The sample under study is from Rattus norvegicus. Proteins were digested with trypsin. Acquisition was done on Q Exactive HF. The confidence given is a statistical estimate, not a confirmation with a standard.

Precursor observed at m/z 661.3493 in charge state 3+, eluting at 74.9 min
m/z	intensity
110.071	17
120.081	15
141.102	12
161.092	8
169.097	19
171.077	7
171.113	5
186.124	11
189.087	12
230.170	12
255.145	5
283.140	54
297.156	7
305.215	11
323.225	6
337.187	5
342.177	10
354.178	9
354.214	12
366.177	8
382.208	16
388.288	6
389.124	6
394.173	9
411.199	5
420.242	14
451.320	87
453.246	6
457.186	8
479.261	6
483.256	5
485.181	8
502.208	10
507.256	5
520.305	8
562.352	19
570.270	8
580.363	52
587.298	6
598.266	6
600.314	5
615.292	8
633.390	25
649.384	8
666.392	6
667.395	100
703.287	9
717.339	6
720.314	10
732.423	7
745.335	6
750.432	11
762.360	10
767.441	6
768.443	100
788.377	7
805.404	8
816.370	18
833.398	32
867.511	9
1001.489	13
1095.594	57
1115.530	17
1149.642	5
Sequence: LGGNC[Carbamidomethyl]IFAPANVTSEK[TMTpro]
Match probability: 0.99
Modifications: carbamidomethylation on C5 and a TMTpro tag on K16 | Formula: C80[13C]7H141N21[15N]2O27S | Monoisotopic mass: 1981.0264 Da | Precursor error: -0.1 ppm | Cleavages seen: 12 of 15 | Protein match: 3-hydroxyacyl-CoA dehydrogenase type-2 (Hsd17b10, O70351) | Protein's organism: Rattus norvegicus | Precursor neutral mass: 1981.026 Da
Interpreted peaks:
* 120.081 = F immonium
* 141.102 = internal AP-CO
* 161.092 = internal TS-CO
* 169.097 = internal AP
* 171.077 = internal TS-H2O
* 171.113 = b2
* 189.087 = internal TS
* 283.140 = internal PAN
* 305.215 = cleaved tag
* 342.177 = b4
* 354.178 = internal APAN
* 382.208 = internal PANV
* 389.124 = internal GGNC[Carbamidomethyl]
* 451.320 = y1
* 483.256 = internal PANVT
* 485.181 = b5-NH3
* 502.208 = b5
* 562.352 = y2-H2O
* 580.363 = y2
* 587.298 = a6
* 598.266 = b6-NH3
* 615.292 = b6
* 649.384 = y3-H2O
* 667.395 = y3
* 745.335 = b7-NH3
* 750.432 = y4-H2O
* 762.360 = b7
* 768.443 = y4
* 805.404 = a8
* 816.370 = b8-NH3
* 833.398 = b8
* 867.511 = y5
* 1001.489 = b10
* 1115.530 = b11
* 1149.642 = y8